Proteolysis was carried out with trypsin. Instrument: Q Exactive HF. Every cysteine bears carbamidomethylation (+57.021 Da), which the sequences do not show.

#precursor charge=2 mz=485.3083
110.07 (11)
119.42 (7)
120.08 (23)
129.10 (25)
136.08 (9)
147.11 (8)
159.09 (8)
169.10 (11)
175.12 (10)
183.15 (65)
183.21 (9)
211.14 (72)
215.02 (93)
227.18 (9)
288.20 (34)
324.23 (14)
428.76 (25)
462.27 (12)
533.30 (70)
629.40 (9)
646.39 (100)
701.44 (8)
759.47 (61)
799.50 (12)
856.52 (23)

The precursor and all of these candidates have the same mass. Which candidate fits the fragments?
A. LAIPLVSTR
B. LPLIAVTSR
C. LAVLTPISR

The answer is B, LPLIAVTSR. Matching b and y ions: 4 for A, 9 for B and 3 for C.

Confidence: very high, 99%
What each peak is: 175.12 is y1, 462.27 is y4, 533.30 is y5, 646.39 is y6, 759.47 is y7, 856.52 is y8, 428.76 is y8++, 211.14 is b2, 324.23 is b3, 183.15 is a2, 227.18 is internal LI